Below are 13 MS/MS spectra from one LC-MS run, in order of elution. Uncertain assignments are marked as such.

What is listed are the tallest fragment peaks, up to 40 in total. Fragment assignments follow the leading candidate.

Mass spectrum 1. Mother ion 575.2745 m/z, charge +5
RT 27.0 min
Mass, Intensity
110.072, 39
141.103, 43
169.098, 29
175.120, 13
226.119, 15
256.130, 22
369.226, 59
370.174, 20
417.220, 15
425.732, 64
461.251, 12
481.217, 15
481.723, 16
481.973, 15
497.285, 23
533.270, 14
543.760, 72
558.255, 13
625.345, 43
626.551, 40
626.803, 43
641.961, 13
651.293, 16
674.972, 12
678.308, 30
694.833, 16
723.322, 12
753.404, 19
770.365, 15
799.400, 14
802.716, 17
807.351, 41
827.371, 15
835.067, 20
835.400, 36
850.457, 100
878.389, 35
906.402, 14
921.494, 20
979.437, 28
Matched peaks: 110.072 is immonium H | 141.103 is a(2) | 169.098 is b(2) | 175.120 is y(1) | 226.119 is internal PQ | 256.130 is b(3) | 369.226 is y(3) | 370.174 is b(4) | 417.220 is y(7)-NH3++ | 425.732 is y(7)++ | 461.251 is y(8)++ | 497.285 is y(4) | 533.270 is y(14)+++ | 625.345 is y(5) | 651.293 is b(19)+++ | 674.972 is b(20)+++ | 753.404 is y(6) | 770.365 is y(21)+++ | 799.400 is y(14)++ | 802.716 is y(22)+++ | 835.067 is y(23)+++ | 835.400 is y(23)+++ M+1 | 850.457 is y(7) | 878.389 is b(9)-NH3 | 921.494 is y(8)
ID: PASNPPHGHAGHDHGHHAHAPQQQPPR
ID confidence: confident, 99%
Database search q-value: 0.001

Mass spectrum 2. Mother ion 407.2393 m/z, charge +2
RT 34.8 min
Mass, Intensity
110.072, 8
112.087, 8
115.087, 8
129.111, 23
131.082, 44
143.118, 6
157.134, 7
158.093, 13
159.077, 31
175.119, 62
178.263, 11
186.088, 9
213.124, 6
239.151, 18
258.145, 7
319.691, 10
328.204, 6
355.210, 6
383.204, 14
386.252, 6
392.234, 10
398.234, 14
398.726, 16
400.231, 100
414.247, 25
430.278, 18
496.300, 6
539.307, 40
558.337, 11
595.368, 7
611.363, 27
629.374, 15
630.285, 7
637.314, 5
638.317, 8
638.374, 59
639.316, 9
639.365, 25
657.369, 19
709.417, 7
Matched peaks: 112.087 is immonium R-NH3 | 131.082 is a(2) | 158.093 is y(1)-NH3 | 159.077 is b(2) | 175.119 is y(1) | 258.145 is b(3) | 319.691 is y(6)-NH3++ | 328.204 is y(6)++ | 355.210 is y(7)-NH3++ | 383.204 is y(4)-NH3 | 386.252 is a(4) | 398.234 is precursor-H2O++ | 398.726 is precursor-NH3++ | 400.231 is y(4) | 414.247 is b(4) | 539.307 is y(5)-NH3 | 611.363 is a(7) | 638.374 is y(6)-NH3 | 639.365 is b(7) | 709.417 is y(7)-NH3
ID: SAVRPGAR
ID confidence: probable, 95%
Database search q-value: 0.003

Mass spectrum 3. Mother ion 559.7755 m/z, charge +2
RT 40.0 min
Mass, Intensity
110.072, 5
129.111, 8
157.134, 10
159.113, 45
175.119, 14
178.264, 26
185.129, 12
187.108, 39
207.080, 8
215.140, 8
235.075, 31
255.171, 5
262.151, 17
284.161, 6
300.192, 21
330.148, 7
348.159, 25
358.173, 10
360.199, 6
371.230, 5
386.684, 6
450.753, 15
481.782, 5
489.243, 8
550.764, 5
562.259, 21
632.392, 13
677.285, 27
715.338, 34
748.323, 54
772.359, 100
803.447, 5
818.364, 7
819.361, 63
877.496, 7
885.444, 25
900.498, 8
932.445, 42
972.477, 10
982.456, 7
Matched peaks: 157.134 is internal LA-CO | 159.113 is a(2) | 175.119 is y(1) | 185.129 is internal LA | 187.108 is b(2) | 262.151 is y(2) | 300.192 is b(3) | 371.230 is b(4) | 562.259 is y(5) | 677.285 is y(6) | 748.323 is y(7) | 819.361 is y(8) | 932.445 is y(9)
ID: SVLAADQGN[Deamidated]SR
ID confidence: likely, 70%
Runners-up: SVLAADQ[Deamidated]GNSR [unlikely, 25%]

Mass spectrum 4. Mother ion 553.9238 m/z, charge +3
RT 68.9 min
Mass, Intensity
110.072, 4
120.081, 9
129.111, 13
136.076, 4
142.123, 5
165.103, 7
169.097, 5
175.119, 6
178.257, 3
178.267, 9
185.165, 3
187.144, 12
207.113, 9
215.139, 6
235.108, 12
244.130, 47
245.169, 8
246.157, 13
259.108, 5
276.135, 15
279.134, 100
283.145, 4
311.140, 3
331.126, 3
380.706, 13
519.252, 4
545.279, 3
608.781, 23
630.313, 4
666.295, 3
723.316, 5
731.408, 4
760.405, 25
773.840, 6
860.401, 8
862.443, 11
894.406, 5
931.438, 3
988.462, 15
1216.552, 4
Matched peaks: 110.072 is immonium H | 120.081 is immonium F | 175.119 is y(1) | 187.144 is a(2) | 215.139 is b(2) | 331.126 is internal TGGD | 608.781 is y(11)++ | 630.313 is y(5) | 666.295 is y(12)++ | 723.316 is y(14)++ | 773.840 is y(15)++ | 860.401 is y(7) | 931.438 is y(8) | 988.462 is y(9) | 1216.552 is y(11)
ID: ITGGDPMGATQ[Deamidated]FNHGR
ID confidence: probable, 95%
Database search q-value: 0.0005

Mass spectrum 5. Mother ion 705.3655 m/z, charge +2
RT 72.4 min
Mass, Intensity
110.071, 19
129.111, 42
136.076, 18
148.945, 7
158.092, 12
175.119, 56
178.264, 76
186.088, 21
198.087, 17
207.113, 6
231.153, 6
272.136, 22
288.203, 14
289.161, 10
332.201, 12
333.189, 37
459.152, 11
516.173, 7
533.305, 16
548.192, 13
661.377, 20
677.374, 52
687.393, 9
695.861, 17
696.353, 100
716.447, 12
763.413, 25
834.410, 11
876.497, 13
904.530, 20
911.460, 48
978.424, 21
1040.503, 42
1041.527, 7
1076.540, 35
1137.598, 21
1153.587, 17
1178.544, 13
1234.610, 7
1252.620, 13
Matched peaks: 136.076 is immonium Y | 158.092 is y(1)-NH3 | 175.119 is y(1) | 272.136 is b(2) | 333.189 is y(3) | 695.861 is precursor-H2O++ | 696.353 is precursor-NH3++ | 834.410 is b(7) | 1076.540 is b(9) | 1137.598 is y(10) | 1234.610 is b(11) | 1252.620 is y(11)
ID: RDGYQTILEGTR isolated at M+1
ID confidence: probable, 85%
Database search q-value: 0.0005

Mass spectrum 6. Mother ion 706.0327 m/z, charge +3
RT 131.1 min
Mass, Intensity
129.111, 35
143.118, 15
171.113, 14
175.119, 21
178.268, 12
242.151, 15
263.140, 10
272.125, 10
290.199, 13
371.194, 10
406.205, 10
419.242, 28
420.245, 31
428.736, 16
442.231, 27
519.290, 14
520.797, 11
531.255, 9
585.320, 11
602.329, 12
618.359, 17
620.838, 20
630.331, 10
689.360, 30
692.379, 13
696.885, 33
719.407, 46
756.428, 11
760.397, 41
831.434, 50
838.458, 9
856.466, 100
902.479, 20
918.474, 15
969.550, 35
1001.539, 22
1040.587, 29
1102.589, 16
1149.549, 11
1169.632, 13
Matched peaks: 175.119 is y(1) | 242.151 is internal GIA | 602.329 is y(5) | 630.331 is b(6) | 689.360 is y(6) | 760.397 is y(7) | 831.434 is y(8) | 1001.539 is y(10) | 1102.589 is y(11)
ID: TAMQVVAQNATGIAASAQQ[Deamidated]VR
ID confidence: possible, 45%
Runners-up: TAMQVVAQNATGIAASAQ[Deamidated]QVR [possible, 40%]

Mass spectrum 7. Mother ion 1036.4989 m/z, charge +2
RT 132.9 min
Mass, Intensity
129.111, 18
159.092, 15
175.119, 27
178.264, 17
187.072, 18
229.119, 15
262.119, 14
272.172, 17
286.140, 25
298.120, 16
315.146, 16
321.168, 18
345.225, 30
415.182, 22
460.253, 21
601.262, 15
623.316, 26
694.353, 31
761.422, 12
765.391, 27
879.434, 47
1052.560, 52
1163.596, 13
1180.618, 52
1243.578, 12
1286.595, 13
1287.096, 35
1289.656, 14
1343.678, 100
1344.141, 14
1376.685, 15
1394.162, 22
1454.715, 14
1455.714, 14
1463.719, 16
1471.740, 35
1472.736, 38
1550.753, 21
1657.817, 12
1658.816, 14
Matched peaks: 175.119 is y(1) | 262.119 is b(3) | 272.172 is y(2) | 761.422 is y(7) | 1289.656 is y(12) | 1376.685 is y(13) | 1463.719 is y(14) | 1550.753 is y(15)
ID: FGGLFSSSGQDQ[Deamidated]VTTSSIPR
ID confidence: possible, 45%
Runners-up: FGGLFSSSGQ[Deamidated]DQVTTSSIPR [possible, 40%]

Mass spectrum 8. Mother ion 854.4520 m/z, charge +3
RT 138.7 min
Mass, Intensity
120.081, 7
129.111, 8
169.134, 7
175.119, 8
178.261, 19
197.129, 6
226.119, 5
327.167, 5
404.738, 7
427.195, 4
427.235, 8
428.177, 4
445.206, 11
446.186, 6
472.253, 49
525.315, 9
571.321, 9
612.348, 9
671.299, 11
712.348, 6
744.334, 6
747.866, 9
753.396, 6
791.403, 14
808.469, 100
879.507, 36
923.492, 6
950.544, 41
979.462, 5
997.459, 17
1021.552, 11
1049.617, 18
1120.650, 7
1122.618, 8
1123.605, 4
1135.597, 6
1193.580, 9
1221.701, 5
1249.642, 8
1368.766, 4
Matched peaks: 120.081 is immonium F | 169.134 is internal PV-CO | 175.119 is y(1) | 197.129 is internal PV | 226.119 is internal QP | 327.167 is internal PTQ | 404.738 is y(8)++ | 427.195 is b(5)-H2O | 428.177 is b(5)-NH3 | 445.206 is b(5) | 525.315 is y(5) | 612.348 is y(6) | 671.299 is b(7) | 808.469 is y(8) | 879.507 is y(9) | 950.544 is y(10) | 997.459 is b(10) | 1049.617 is y(11) | 1120.650 is y(12) | 1193.580 is b(12) | 1221.701 is y(13) | 1368.766 is y(14)
ID: AASSQPQ[Deamidated]PTQPVFTAVAAPVSPGPVR
ID confidence: likely, 80%
Runners-up: AASSQ[Deamidated]PQPTQPVFTAVAAPVSPGPVR [unlikely, 10%]; AASSQPQPTQ[Deamidated]PVFTAVAAPVSPGPVR [unlikely, 10%]

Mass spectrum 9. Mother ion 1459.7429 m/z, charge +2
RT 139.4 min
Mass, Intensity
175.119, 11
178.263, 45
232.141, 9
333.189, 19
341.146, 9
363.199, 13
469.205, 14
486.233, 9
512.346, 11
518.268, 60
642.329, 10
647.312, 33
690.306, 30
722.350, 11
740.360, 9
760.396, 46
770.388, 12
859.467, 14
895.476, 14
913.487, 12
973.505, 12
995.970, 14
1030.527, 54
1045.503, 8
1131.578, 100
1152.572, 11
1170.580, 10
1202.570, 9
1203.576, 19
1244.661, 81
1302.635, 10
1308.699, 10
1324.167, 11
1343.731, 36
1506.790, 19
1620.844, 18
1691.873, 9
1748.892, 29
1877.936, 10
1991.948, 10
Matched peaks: 175.119 is y(1) | 363.199 is y(3) | 512.346 is b(5) | 690.306 is y(6) | 1202.570 is y(12) | 1203.576 is y(12) M+1
ID: VVSLIVSDIPGDNPAHVASGPTVPDDSTR isolated at M+3
ID confidence: possible, 45%
Runners-up: VVSLIVSDIPGDN[Deamidated]PAHVASGPTVPDDSTR isolated at M+2 [unlikely, 15%]

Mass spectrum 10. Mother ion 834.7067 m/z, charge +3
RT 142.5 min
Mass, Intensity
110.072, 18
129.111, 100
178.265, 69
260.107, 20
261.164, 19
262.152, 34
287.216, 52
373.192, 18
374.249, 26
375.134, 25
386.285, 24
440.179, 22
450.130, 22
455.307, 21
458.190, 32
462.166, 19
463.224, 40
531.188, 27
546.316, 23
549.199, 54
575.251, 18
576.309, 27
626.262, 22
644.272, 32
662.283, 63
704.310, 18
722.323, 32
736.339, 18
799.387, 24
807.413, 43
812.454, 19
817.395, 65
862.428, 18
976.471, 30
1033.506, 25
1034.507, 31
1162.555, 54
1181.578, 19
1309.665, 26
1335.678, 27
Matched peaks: 110.072 is immonium H | 262.152 is y(2) | 862.428 is y(8) | 976.471 is y(9)
ID: DDYDAHDALMAVAHNAIVSDDSR isolated at M+1
ID confidence: possible, 60%

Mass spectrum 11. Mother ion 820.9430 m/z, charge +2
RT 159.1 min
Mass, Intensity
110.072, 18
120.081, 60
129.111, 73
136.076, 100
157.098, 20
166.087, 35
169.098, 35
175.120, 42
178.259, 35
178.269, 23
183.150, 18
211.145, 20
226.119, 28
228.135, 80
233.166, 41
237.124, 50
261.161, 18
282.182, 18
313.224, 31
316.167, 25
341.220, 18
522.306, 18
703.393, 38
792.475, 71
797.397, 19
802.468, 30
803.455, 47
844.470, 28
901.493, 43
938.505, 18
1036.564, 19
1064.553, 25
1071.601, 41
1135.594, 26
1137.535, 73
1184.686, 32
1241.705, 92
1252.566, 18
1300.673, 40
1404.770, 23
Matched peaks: 110.072 is immonium H | 120.081 is immonium F | 136.076 is immonium Y | 157.098 is b(2) | 166.087 is y(1) | 183.150 is internal LP-CO | 211.145 is internal LP | 226.119 is internal PQ | 228.135 is b(3) | 237.124 is y(2) | 282.182 is internal ALP | 313.224 is a(4) | 341.220 is b(4) | 703.393 is b(7) | 901.493 is b(9) | 938.505 is y(9) | 1071.601 is b(11) | 1184.686 is b(12) | 1241.705 is b(13) | 1300.673 is y(12) | 1404.770 is b(14)
ID: VGALPQHPTGLLGYAF
ID confidence: confident, 99%
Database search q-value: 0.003

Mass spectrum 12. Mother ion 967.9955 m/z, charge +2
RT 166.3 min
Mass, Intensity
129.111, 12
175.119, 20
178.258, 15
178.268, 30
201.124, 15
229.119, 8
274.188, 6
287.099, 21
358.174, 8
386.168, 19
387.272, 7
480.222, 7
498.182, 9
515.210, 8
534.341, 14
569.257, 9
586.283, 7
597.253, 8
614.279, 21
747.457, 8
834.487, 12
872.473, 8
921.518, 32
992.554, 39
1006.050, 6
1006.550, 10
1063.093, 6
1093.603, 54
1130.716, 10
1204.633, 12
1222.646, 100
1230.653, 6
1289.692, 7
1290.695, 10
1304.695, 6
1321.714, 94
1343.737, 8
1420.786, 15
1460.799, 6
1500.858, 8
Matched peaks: 175.119 is y(1) | 201.124 is a(2) | 229.119 is b(2) | 274.188 is y(2) | 287.099 is internal N[Deamidated]GN | 386.168 is internal N[Deamidated]GNV | 387.272 is y(3) | 498.182 is b(5)-NH3 | 515.210 is b(5) | 534.341 is y(4) | 586.283 is a(6) | 597.253 is b(6)-NH3 | 614.279 is b(6) | 747.457 is y(6) | 834.487 is y(7) | 921.518 is y(8) | 992.554 is y(9) | 1093.603 is y(10) | 1204.633 is y(11)-H2O | 1222.646 is y(11) | 1304.695 is y(12)-NH3 | 1321.714 is y(12) | 1420.786 is y(13)
ID: DLN[Deamidated]GNVVETASSNVFLVR
ID confidence: confident, 98%

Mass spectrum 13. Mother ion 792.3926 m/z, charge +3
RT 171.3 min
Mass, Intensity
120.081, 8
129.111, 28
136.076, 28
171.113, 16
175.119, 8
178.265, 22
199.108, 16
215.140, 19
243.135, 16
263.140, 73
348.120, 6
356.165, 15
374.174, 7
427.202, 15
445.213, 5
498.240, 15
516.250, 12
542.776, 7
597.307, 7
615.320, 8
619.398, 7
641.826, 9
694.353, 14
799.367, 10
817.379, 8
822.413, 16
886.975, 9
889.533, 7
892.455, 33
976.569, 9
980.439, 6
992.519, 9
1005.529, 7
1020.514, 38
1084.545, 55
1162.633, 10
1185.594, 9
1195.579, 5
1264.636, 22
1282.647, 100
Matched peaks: 120.081 is immonium F | 136.076 is immonium Y | 171.113 is internal AV | 199.108 is internal PT | 215.140 is a(2) | 243.135 is b(2) | 263.140 is y(2) | 356.165 is b(3)-H2O | 374.174 is b(3) | 427.202 is b(4)-H2O | 445.213 is b(4) | 498.240 is b(5)-H2O | 516.250 is b(5) | 542.776 is y(9)++ | 597.307 is b(6)-H2O | 615.320 is b(6) | 641.826 is y(11)++ | 694.353 is internal PERPVD | 799.367 is b(8)-H2O | 817.379 is b(8) | 980.439 is b(9) | 1084.545 is y(9) | 1185.594 is y(10) | 1264.636 is y(11)-H2O | 1282.647 is y(11)
ID: ELMAAVDSYIPTPERPVDQPF
ID confidence: confident, 99%
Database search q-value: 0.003

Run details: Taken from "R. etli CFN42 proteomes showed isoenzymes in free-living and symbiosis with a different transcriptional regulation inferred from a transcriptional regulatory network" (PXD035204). The biological source of the sample is Rhizobium etli CFN 42. Proteins were subjected to digestion with trypsin. Data were collected with HCD fragmentation on LTQ.